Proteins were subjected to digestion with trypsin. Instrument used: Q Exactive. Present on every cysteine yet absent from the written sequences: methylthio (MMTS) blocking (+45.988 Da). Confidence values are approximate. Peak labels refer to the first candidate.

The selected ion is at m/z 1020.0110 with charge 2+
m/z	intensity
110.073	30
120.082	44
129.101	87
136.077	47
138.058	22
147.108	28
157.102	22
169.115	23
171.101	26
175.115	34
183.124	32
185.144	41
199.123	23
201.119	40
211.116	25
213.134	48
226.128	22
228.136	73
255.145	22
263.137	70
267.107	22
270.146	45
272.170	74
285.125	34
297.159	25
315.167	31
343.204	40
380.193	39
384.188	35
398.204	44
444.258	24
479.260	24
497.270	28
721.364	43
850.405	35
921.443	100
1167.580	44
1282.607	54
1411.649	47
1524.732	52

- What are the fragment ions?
  272.170 is y2+ +PR | 444.258 is y4+ +TA | 721.364 is y6+ +NY | 850.405 is y7+ +E | 921.443 is y8+ +A | 1167.580 is y10+ +FV | 1282.607 is y11+ +D | 1411.649 is y12+ +E | 1524.732 is y13+ +L | 228.136 is b2+ +LN | 315.167 is b3+ +S | 255.145 is y2-NH3+ | 297.159 is b3-H2O+ | 398.204 is b4-H2O+ | 497.270 is b5-H2O+ | 270.146 is internal TAP | 120.082 is F immonium | 136.077 is Y immonium

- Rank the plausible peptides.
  {"LNSTVLEDFVAENYTAPR": 0.99}

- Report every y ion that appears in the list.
  y2, y4, y6, y7, y8, y10, y11, y12 and y13.

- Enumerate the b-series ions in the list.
  b2 and b3.

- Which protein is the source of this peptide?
  Mitochondrial-processing peptidase subunit alpha (M0ZHB0), residues 237 to 254.